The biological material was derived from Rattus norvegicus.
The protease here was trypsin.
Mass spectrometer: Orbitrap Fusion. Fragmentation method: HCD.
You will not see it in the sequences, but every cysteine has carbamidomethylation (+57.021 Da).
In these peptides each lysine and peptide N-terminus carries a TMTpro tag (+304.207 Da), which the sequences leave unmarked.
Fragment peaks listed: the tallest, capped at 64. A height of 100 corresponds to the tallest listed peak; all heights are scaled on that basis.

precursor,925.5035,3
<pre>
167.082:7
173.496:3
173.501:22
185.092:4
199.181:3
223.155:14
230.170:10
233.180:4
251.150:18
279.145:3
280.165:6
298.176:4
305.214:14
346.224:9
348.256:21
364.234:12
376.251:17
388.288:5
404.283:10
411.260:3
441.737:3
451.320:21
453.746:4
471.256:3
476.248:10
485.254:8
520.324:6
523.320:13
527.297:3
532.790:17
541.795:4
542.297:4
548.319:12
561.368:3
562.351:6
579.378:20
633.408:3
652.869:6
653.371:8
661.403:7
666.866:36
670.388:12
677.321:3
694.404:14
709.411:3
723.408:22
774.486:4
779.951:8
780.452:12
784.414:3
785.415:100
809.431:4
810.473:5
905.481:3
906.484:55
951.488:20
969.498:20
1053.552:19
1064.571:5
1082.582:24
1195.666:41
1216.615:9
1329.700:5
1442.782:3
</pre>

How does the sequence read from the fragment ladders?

Precursor record: m/z 925.5035 | charge 3+ | neutral mass 2773.489 Da.

y series, reading in from the C-terminus, initial value water plus a proton (19.018):
y1 451.320: +432.302 = K(+304.21)
y2 579.378: +128.058 = Q
y3 694.404: +115.026 = D
y4 809.431: +115.027 = D
y5 906.484: +97.053 = P
y6 1053.552: +147.068 = F
y7 1216.615: +163.063 = Y
y8 1329.700: +113.085 = L/I
y9 1442.782: +113.082 = L/I
From: last y ion; to: whole peptide (MH+); difference: 1331.71 = residues left unassigned

b ions: N-terminus first, starting mass one proton (1.007):
b1 376.251: +375.244 = A with the terminal +304.21
b2 523.320: +147.069 = F
b3 670.388: +147.068 = F
b4 785.415: +115.027 = D
b6 969.498: +184.083 = perhaps P + S (order unknown)
b7 1082.582: +113.084 = L/I
b8 1195.666: +113.084 = L/I

Joining the ladders at b 1195.666 and y 1442.782: 137.06 = H

These singly charged ions give only part of the sequence: AFFD<gap 184.083>LLHLLYFPDDQK. I and L are not distinguished.

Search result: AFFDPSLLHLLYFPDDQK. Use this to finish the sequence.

- PS: calculated 184.085, observed 184.083
Total: 2773.498 Da calculated, 2773.489 Da from the precursor.

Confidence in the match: confident
Assignments: b4 = 785.415, y5 = 906.484, b8 = 1195.666, b9^2 = 666.866, b7 = 1082.582, b10^2 = 723.408, a1 = 348.256, y1 = 451.320, y2 = 579.378, b6-H2O = 951.488, b6 = 969.498, y6 = 1053.552, internal LH = 251.150, b1 = 376.251, internal LH-CO = 223.155, cleaved tag = 305.214, y3 = 694.404, b2 = 523.320, internal PSLLH = 548.319, internal LLH = 364.234, b3 = 670.388, b11^2 isotope = 780.452, y7 = 1216.615, b11^2 = 779.951, internal PSLLHL = 661.403, internal PS-H2O = 167.082, internal PSL-H2O = 280.165, y2-NH3 = 562.351, y8 = 1329.700, b7-H2O = 1064.571, internal PS = 185.092, y4 = 809.431, y5^2 = 453.746, internal PSL = 298.176, internal PSLL = 411.260, internal HLLY = 527.297, y2-H2O = 561.368, y9 = 1442.782